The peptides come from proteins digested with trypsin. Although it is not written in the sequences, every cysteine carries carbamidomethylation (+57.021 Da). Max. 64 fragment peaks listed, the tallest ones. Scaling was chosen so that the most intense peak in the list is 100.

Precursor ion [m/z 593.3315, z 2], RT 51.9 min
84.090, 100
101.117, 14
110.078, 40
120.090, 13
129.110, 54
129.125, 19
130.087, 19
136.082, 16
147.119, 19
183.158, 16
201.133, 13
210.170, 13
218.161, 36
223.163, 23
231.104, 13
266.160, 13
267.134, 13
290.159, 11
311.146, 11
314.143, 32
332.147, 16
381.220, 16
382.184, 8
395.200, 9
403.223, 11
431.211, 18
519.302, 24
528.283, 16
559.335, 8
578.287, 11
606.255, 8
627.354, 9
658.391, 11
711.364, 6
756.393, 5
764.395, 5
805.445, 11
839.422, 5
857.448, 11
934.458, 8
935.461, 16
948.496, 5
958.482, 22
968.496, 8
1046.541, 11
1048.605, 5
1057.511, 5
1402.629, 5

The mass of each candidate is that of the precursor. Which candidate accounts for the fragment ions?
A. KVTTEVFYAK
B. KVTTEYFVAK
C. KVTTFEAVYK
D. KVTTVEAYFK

The answer is A, KVTTEVFYAK.

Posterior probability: 99%
Annotated peaks: y1-NH3 = 130.087; y3 = 381.220; b7²⁺ = 403.223; y4 = 528.283; y5 = 627.354; y6 = 756.393; b7 = 805.445; y7-H2O = 839.422; y7 = 857.448; y8 = 958.482; b8 = 968.496